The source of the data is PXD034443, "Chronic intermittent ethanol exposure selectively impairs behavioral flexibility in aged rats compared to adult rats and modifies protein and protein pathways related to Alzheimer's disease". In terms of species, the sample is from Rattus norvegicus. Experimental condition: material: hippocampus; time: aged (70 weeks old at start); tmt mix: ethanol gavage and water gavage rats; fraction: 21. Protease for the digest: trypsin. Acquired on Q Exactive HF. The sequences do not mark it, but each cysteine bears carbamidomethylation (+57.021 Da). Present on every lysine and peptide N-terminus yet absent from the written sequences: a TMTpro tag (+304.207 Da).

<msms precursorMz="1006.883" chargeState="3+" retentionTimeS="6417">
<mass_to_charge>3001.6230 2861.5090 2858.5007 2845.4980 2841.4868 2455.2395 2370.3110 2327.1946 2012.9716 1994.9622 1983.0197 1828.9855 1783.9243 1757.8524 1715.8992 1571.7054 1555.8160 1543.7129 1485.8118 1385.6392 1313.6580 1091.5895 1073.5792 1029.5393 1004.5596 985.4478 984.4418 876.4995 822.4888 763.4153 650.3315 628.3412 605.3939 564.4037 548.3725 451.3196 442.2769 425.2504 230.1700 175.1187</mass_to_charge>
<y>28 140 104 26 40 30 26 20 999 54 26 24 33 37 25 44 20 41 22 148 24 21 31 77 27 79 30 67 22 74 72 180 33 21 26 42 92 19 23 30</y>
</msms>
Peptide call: TEDLIQSVLTEVEAQTIEELK + a sodium ion in place of a proton (+21.982 Da) (site open) [90%]
Protein: 1-phosphatidylinositol 4,5-bisphosphate phosphodiesterase beta-1 (Plcb1, P10687)
Peak identities: 451.3196 (y1) | 564.4037 (y2) | 650.3315 (b3) | 763.4153 (b4) | 822.4888 (y4) | 876.4995 (b5) | 1004.5596 (b6) | 1073.5792 (b7-H2O) | 1091.5895 (b7) | 1555.8160 (b11) | 1715.8992 (y12) | 1783.9243 (b13) | 1828.9855 (y13) | 1983.0197 (b15) | 2455.2395 (b19)